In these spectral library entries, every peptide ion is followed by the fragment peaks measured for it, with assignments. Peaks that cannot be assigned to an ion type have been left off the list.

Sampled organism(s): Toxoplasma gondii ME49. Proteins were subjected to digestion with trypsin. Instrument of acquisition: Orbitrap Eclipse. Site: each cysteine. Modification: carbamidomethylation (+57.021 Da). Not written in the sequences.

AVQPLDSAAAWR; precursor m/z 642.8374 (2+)
986.51 [999](y9) 557.78 [425](y10^2) 548.78 [359](y10-18^2) 101.07 [235](imm(Q))
661.34 [204](y6) 143.12 [164](a2) 171.11 [151](b2) 776.38 [147](y7)
175.12 [115](y1) 299.17 [112](b3) 889.45 [109](y8) 1097.53 [89](y10-17)
574.30 [86](y5) 493.76 [68](y9^2)
How sure: 99%

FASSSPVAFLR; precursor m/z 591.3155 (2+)
963.53 [999](y9) 702.43 [802](y6) 120.08 [658](imm(F)) 191.12 [365](a2)
219.11 [317](b2) 789.46 [314](y7) 876.50 [288](y8) 86.10 [245](imm(L/I))
1034.57 [200](y10) 175.12 [176](y1) 351.72 [166](y6^2) 506.31 [112](y4)
605.38 [75](y5) 306.15 [67](b3) 197.13 [58](int PV) 435.27 [57](y3)
185.09 [48](int SP)
How sure: 90%

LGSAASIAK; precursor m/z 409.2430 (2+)
86.10 [999](imm(L/I)) 704.39 [387](y8) 647.37 [192](y7) 84.08 [138](imm(K-17))
171.11 [129](b2) 489.30 [129](y5) 147.11 [124](y1) 129.10 [118](y1-18)
218.15 [114](y2) 143.12 [103](a2) 418.26 [95](y4) 560.34 [79](y6)
469.24 [68](b6-18) 130.09 [60](y1-17) 686.38 [59](y8-18) 331.23 [50](y3)
201.12 [48](y2-17) 212.10 [46](int SAA-18) 240.13 [46](b3-18) 343.70 [45](y8-18^2)
159.08 [40](int SA) 317.15 [37](int SAAS) 230.11 [35](int SAA)
How sure: 99%